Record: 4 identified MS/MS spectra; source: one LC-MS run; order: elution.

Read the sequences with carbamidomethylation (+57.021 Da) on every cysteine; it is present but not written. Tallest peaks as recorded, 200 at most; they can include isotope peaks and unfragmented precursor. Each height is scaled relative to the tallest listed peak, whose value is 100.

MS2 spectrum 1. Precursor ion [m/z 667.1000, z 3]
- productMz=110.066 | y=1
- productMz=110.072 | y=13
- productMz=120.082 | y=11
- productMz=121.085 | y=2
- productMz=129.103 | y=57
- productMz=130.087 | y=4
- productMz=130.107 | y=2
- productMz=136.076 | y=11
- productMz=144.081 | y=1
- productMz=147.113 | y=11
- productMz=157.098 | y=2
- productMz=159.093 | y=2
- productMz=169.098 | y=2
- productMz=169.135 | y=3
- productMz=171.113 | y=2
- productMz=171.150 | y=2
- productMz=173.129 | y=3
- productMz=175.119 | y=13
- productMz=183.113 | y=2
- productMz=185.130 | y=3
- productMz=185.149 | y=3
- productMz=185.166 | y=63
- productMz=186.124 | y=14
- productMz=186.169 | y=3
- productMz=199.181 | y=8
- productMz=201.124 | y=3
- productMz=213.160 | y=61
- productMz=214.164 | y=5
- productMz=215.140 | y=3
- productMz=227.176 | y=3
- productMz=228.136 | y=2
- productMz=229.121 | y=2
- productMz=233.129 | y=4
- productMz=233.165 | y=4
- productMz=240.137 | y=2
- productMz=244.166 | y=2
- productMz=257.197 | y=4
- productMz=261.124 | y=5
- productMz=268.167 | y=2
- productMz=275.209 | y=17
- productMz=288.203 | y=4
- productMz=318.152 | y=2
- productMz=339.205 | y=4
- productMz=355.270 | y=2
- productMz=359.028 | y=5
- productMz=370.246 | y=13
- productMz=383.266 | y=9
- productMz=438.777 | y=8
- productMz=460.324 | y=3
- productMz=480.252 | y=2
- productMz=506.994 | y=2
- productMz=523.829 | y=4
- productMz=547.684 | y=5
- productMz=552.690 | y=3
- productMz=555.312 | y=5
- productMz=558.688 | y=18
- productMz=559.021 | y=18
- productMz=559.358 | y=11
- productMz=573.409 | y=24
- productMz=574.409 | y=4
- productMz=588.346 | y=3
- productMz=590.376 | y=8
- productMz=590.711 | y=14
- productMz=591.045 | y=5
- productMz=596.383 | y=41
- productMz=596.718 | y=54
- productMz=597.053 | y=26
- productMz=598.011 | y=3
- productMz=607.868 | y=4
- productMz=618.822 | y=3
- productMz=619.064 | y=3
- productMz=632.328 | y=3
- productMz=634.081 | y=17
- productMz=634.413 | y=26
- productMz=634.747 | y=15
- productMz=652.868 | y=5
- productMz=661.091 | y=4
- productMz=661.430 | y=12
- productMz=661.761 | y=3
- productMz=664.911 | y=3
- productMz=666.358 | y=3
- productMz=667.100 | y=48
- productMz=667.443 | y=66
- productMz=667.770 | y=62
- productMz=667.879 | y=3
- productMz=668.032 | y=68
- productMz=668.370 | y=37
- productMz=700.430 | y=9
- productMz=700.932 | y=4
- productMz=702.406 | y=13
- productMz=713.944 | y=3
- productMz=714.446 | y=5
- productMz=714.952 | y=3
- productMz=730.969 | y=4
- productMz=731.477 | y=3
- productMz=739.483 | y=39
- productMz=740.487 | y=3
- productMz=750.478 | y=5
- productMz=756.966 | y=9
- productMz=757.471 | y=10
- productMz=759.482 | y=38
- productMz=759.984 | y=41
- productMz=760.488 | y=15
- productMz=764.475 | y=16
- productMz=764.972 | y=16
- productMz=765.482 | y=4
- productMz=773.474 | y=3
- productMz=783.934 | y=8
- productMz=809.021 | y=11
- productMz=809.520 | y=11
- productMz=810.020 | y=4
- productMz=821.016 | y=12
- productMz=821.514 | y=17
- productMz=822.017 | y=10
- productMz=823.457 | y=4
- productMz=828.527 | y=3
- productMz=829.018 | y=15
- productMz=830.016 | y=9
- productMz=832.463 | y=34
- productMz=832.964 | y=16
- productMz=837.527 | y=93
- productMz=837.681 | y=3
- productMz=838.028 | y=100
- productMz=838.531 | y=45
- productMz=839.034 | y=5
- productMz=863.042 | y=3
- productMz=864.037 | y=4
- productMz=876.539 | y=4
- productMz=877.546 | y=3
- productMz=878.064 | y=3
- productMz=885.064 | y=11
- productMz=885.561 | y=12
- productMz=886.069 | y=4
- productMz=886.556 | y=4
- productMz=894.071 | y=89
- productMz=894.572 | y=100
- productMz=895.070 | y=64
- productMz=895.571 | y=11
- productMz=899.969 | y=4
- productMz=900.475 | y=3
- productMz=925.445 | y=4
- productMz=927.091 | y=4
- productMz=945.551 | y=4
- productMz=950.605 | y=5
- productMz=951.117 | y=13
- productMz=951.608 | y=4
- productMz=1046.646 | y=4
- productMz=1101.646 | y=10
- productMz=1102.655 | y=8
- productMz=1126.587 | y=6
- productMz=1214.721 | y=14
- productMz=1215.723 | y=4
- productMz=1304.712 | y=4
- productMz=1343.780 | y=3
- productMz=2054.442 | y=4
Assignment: VLIGVGKLLRVYDLGKKK
Estimated probability: 99%
Peak labels: 894.572 is y16²⁺ isotope, 838.028 is y15²⁺ isotope, 837.527 is y15²⁺, 894.071 is y16²⁺, 895.070 is y16²⁺ 2nd isotope, 185.166 is a2, 213.160 is b2, 129.103 is y1-H2O, 596.718 is y16³⁺ isotope, 667.100 is parent³⁺, 838.531 is y15²⁺ 2nd isotope, 759.984 is y13²⁺ isotope, 596.383 is y16³⁺, 759.482 is y13²⁺, 597.053 is y16³⁺ 2nd isotope, 573.409 is y5, 559.021 is y15³⁺ isotope, 558.688 is y15³⁺, 275.209 is y2, 760.488 is y13²⁺ 2nd isotope, 829.018 is y15-NH3²⁺, 186.124 is internal-GK, 661.430 is parent-NH3³⁺, 885.561 is y16-H2O²⁺ isotope, 136.076 is Imm-Y, 559.358 is y15³⁺ 2nd isotope, 809.021 is y14²⁺, 885.064 is y16-H2O²⁺, 895.571 is y16²⁺ 3rd isotope, 809.520 is y14²⁺ isotope, 147.113 is y1, 383.266 is b4, 199.181 is internal-LI-CO, 214.164 is b2 isotope, 714.446 is b13²⁺ isotope, 950.605 is y17²⁺, 750.478 is y13-H2O²⁺, 839.034 is y15²⁺ 3rd isotope, 810.020 is y14²⁺ 2nd isotope, 574.409 is y5 isotope, 257.197 is y2-H2O, 927.091 is b17²⁺, 130.087 is y1-NH3, 730.969 is y12²⁺, 661.091 is parent-H2O³⁺, 886.069 is y16-H2O²⁺ 2nd isotope, 863.042 is b16²⁺, 186.169 is a2 isotope, 227.176 is internal-LI, 713.944 is b13²⁺, 828.527 is y15-H2O²⁺, 731.477 is y12²⁺ isotope, 661.761 is parent-NH3³⁺ isotope, 201.124 is internal-DL-CO, 714.952 is b13²⁺ 2nd isotope, 460.324 is y4, 355.270 is a4, 130.107 is y1-H2O isotope, 157.098 is internal-GV, 171.113 is internal-IG, 229.121 is internal-DL

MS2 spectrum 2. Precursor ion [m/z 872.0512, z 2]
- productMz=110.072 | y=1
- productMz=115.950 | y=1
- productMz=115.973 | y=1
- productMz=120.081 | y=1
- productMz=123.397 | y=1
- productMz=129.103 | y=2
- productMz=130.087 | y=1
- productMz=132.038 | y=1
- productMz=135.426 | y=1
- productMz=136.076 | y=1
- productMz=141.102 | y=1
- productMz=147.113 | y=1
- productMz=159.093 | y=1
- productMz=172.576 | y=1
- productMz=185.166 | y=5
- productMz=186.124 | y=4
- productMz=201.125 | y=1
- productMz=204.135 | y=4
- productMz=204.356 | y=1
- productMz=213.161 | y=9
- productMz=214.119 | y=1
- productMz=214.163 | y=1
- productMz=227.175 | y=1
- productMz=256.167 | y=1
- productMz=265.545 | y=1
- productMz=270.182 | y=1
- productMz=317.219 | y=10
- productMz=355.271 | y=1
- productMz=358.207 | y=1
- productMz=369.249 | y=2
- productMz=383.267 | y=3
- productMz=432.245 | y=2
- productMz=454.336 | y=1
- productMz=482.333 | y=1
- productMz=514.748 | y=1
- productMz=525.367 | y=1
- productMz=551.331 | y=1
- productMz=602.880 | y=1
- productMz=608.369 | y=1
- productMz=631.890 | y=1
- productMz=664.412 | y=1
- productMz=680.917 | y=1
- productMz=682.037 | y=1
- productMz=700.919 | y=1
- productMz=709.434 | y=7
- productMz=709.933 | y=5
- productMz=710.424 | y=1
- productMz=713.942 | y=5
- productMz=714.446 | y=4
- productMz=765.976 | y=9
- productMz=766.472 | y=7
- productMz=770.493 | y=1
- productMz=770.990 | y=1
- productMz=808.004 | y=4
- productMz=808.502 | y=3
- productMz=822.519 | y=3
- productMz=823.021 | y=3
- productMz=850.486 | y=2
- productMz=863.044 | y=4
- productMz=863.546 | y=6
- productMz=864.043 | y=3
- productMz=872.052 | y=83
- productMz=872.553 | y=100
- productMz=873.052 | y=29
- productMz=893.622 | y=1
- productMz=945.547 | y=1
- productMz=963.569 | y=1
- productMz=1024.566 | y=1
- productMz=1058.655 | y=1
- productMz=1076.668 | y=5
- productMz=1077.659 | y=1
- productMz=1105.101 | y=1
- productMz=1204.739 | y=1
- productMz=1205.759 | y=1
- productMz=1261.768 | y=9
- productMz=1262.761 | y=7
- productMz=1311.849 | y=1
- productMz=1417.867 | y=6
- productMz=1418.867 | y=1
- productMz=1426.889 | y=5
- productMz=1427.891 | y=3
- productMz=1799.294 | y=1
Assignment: VLIGVGKLLRVYDLGK
Estimated probability: 99%
Peak labels: 872.553 is parent²⁺ isotope, 872.052 is parent²⁺, 873.052 is parent²⁺ 2nd isotope, 317.219 is y3, 1261.768 is y11, 213.161 is b2, 765.976 is y14²⁺, 766.472 is y14²⁺ isotope, 709.434 is y13²⁺, 1262.761 is y11 isotope, 1417.867 is y13, 863.546 is parent-NH3²⁺, 709.933 is y13²⁺ isotope, 713.942 is b13²⁺, 1426.889 is b13, 1076.668 is y9, 185.166 is a2, 863.044 is parent-H2O²⁺, 186.124 is y2-H2O, 714.446 is b13²⁺ isotope, 204.135 is y2, 383.267 is b4, 823.021 is y15²⁺ isotope, 822.519 is y15²⁺, 1427.891 is b13 isotope, 864.043 is parent-NH3²⁺ isotope, 850.486 is y7, 432.245 is y4, 129.103 is y1-H2O, 770.990 is b14²⁺ isotope, 963.569 is y8, 136.076 is Imm-Y, 770.493 is b14²⁺, 1418.867 is y13 isotope, 482.333 is b5, 1311.849 is b12, 1204.739 is y10, 945.547 is y8-H2O, 1058.655 is y9-H2O, 700.919 is y13-NH3²⁺, 147.113 is y1, 525.367 is b10²⁺, 270.182 is internal-IGV, 893.622 is b9, 680.917 is y12²⁺, 355.271 is a4, 602.880 is y10²⁺, 227.175 is internal-LI, 214.119 is internal-GVG, 130.087 is y1-NH3, 214.163 is b2 isotope

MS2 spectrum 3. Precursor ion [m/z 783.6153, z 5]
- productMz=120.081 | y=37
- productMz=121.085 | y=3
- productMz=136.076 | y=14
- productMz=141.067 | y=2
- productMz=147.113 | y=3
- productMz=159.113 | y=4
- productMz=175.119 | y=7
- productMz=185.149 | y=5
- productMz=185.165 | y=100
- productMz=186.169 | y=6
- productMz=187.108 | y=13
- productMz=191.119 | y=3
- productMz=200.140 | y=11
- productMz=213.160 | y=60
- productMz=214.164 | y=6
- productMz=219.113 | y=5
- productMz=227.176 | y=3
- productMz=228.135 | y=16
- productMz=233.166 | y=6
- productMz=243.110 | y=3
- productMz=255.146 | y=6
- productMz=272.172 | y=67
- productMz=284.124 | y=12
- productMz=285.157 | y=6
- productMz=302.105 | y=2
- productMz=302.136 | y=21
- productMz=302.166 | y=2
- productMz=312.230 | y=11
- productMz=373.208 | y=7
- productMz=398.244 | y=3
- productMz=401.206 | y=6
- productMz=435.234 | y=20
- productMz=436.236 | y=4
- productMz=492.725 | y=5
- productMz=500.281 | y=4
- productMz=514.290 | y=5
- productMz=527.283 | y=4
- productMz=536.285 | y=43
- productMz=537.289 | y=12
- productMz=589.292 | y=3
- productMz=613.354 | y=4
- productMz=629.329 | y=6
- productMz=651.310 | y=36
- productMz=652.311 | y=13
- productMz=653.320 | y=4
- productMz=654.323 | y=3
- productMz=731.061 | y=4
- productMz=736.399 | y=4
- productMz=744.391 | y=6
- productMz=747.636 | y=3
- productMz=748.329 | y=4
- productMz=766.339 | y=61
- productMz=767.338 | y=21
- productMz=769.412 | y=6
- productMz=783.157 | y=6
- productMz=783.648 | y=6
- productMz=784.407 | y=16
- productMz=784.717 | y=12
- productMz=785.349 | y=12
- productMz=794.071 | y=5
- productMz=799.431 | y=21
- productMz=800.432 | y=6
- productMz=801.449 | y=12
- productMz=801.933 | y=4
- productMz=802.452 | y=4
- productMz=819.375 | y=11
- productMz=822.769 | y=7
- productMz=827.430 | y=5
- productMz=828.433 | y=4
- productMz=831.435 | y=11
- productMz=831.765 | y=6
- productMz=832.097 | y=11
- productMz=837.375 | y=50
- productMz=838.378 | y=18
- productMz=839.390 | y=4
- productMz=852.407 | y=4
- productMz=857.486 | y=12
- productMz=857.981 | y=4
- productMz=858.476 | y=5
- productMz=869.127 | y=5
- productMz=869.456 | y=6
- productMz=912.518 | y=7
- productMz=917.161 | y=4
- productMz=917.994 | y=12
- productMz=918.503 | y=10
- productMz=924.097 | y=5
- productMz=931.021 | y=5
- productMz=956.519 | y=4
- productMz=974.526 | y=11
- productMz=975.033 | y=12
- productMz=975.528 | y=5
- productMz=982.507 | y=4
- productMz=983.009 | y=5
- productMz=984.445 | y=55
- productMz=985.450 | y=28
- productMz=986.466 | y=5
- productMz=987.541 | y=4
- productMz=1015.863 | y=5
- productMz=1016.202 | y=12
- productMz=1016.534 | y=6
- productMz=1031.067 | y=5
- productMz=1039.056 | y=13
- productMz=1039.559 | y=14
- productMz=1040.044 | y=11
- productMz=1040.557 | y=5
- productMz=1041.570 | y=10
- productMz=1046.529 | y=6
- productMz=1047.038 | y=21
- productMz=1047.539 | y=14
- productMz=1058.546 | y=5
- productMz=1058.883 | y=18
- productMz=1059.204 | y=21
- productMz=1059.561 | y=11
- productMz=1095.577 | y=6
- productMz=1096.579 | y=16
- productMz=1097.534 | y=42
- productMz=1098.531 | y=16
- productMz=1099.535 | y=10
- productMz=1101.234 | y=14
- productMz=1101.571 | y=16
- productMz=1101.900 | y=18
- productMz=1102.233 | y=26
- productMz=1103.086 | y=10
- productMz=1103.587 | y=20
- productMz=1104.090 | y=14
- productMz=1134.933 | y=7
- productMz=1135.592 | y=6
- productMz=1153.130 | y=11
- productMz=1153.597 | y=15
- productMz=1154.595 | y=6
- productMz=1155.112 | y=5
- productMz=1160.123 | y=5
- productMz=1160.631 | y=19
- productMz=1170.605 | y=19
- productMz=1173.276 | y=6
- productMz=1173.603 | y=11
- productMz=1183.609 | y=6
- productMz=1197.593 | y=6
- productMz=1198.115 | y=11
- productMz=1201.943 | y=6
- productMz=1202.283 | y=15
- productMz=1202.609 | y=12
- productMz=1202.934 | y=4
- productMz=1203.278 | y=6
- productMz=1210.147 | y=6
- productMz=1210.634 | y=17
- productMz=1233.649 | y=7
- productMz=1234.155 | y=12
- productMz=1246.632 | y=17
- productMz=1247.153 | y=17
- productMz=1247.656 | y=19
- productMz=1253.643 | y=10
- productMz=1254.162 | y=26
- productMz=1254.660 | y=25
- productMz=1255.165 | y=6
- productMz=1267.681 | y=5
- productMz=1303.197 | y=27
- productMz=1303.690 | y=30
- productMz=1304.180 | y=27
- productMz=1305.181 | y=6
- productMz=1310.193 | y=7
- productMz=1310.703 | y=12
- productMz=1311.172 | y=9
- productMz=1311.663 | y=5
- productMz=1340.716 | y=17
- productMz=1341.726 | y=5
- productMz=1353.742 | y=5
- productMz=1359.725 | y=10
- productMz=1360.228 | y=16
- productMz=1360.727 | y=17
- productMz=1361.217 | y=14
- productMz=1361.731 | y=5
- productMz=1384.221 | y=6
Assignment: VIVSDVQESFIWVRYKRNENQLIIFADDTYPR
Estimated probability: 99%
Peak labels: 185.165 is a2, 272.172 is y2, 766.339 is y6, 213.160 is b2, 984.445 is y8, 837.375 is y7, 536.285 is y4, 1097.534 is y9, 120.081 is Imm-F, 651.310 is y5, 985.450 is y8 isotope, 1102.233 is y26³⁺ 3rd isotope, 302.136 is internal-VSD, 767.338 is y6 isotope, 1047.038 is y17²⁺, 435.234 is y3, 1247.656 is y20-H2O²⁺ isotope, 838.378 is y7 isotope, 1058.883 is y25³⁺ isotope, 1101.900 is y26³⁺ 2nd isotope, 1247.153 is y20-H2O²⁺, 228.135 is internal-VQ, 1098.531 is y9 isotope, 1101.571 is y26³⁺ isotope, 1101.234 is y26³⁺, 136.076 is Imm-Y, 1047.539 is y17²⁺ isotope, 652.311 is y5 isotope, 187.108 is internal-VS, 537.289 is y4 isotope, 284.124 is internal-VSD-H2O, 1198.115 is y19-NH3²⁺, 200.140 is internal-VQ-CO, 312.230 is b3, 1099.535 is y9 2nd isotope, 175.119 is y1, 214.164 is b2 isotope, 401.206 is internal-VSDV, 255.146 is y2-NH3, 186.169 is a2 isotope, 1058.546 is y25³⁺, 492.725 is y8²⁺, 514.290 is b5, 219.113 is internal-FA, 748.329 is y6-H2O, 159.113 is internal-VS-CO, 436.236 is y3 isotope, 653.320 is y5 2nd isotope, 613.354 is b6, 654.323 is y5 3rd isotope, 191.119 is internal-FA-CO, 227.176 is internal-LI, 121.085 is Imm-F isotope, 243.110 is internal-NQ

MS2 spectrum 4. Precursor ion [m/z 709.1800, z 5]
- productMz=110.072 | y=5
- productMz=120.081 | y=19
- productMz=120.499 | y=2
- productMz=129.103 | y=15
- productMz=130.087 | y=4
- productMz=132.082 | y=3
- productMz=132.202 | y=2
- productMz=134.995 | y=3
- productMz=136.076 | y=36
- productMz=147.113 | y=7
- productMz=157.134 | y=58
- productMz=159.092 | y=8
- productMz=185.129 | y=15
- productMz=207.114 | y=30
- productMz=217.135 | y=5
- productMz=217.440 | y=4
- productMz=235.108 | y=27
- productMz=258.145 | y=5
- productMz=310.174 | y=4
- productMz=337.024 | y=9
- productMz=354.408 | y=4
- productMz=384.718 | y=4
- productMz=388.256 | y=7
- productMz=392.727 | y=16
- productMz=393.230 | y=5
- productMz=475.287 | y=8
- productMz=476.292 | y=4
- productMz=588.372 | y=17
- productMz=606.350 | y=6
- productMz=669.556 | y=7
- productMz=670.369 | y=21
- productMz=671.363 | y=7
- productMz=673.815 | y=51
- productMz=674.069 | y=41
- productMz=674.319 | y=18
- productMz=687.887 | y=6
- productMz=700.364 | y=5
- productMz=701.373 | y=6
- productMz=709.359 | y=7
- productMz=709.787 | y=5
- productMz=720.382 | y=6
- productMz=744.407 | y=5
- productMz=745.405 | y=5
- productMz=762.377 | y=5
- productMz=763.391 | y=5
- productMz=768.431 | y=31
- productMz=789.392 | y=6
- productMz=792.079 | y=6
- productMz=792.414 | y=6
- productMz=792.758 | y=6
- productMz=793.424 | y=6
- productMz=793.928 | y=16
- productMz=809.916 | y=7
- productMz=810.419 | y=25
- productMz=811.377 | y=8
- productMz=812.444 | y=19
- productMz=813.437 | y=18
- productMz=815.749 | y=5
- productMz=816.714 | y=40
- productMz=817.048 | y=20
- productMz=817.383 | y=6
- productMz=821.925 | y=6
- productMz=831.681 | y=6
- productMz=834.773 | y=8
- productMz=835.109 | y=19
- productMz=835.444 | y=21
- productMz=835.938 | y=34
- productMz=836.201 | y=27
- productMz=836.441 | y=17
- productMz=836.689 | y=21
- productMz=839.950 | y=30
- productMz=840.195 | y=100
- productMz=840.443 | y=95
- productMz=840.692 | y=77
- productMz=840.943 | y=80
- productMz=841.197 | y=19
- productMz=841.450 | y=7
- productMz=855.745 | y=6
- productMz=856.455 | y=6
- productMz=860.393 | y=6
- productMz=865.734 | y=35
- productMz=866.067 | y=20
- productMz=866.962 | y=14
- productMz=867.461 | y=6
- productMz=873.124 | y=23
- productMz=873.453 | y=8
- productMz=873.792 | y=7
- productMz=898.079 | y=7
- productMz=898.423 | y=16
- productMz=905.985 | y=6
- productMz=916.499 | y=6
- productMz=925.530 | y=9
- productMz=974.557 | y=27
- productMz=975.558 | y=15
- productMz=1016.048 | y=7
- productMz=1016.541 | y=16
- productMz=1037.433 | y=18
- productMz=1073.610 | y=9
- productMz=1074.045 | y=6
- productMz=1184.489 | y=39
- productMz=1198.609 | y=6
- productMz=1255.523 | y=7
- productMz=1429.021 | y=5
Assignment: ALWDRGLLN[Deamidated]GASQKAEVIMNYHVGETVLSLQK
Estimated probability: 85%
Other contenders: ALWDRGLLNGASQ[Deamidated]KAEVIMNYHVGETVLSLQK (confidence 10%)
Too few site-determining ions to place the modification firmly.
Peak labels (best match): 157.134 is a2, 136.076 is Imm-Y, 974.557 is y9, 873.124 is y24³⁺, 835.444 is y23³⁺ 2nd isotope, 835.109 is y23³⁺ isotope, 812.444 is b7, 588.372 is y5, 1016.541 is y18²⁺ isotope, 975.558 is y9 isotope, 185.129 is b2, 129.103 is y1-H2O, 925.530 is b8, 1073.610 is y10, 873.453 is y24³⁺ isotope, 834.773 is y23³⁺, 159.092 is Imm-W, 475.287 is y4, 388.256 is y3, 147.113 is y1, 809.916 is y14²⁺, 873.792 is y24³⁺ 2nd isotope, 1016.048 is y18²⁺, 905.985 is b17²⁺, 792.079 is y21³⁺, 720.382 is y19³⁺, 856.455 is b16²⁺, 792.414 is y21³⁺ isotope, 110.072 is Imm-H, 815.749 is y22³⁺, 744.407 is y13²⁺, 258.145 is y2-NH3, 130.087 is y1-NH3, 476.292 is y4 isotope

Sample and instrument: The analysed material came from Homo sapiens. The digest was prepared with trypsin. The technique used to fragment the peptides was HCD.